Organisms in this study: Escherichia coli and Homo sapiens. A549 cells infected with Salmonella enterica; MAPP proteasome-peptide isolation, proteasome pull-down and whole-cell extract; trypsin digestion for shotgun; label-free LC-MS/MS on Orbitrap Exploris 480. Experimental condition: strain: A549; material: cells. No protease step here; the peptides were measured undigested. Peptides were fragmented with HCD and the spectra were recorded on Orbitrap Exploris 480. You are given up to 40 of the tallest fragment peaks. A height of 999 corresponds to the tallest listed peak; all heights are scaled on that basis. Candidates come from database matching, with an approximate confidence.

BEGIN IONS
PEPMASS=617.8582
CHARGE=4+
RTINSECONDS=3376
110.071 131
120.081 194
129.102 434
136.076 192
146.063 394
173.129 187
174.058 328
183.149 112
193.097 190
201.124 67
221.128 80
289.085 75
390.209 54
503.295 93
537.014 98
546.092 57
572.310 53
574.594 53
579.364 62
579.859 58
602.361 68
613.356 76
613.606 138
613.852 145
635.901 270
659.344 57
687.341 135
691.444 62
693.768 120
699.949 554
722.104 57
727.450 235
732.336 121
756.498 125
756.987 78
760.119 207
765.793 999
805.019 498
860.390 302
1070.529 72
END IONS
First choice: [Acetyl]-MDTSRVQPIKLARVTKVLGRTG
Estimated confidence: 0.99
Calculated monoisotopic mass: 2467.4057 Da | Bonds covered: 12 of 21 | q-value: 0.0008 | From protein: Small ribosomal subunit protein eS28 (RPS28, P62857) | Measured neutral mass: 2467.404 Da | Order not fixed by the main ion series: S4-V6, A12-K16, G19-G22
Peak annotations: y4+ at 390.209, y5+ at 503.295, y6+ at 602.361, y11++ at 579.364, y12++ at 635.901, y13++ at 699.949, y14++ at 756.498, y15++ at 805.019, y15+++ at 537.014, y19+++ at 693.768, y20+++ at 727.450, y21+++ at 765.793, y21++++ at 574.594, b1+ at 174.058, b2+ at 289.085, b6+ at 732.336, b7+ at 860.390, b9+ at 1070.529, a1+ at 146.063, p-H2O++++ at 613.356, p-NH3++++ at 613.606, internal VT-CO at 173.129, internal VT at 201.124, p-NH3++++ iso1 at 613.852